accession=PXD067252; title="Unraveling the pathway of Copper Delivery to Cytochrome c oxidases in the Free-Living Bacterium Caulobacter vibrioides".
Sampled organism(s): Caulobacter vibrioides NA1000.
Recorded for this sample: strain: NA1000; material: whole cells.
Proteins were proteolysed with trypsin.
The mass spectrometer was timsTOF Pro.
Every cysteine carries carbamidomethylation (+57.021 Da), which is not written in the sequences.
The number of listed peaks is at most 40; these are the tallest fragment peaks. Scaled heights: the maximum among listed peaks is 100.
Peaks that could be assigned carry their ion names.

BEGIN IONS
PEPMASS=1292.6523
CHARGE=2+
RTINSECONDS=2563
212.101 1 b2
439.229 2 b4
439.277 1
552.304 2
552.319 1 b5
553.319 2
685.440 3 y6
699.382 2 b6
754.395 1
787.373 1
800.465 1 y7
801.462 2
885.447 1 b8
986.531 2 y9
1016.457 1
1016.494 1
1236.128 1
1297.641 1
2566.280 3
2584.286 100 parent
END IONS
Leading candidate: NPNLIFADEPTSALDGEN(+0.98)GQIVIR
Match confidence: highly likely
Modifications: deamidation on N18; Calculated mass: 2583.2817 Da; Error: +3.2 ppm; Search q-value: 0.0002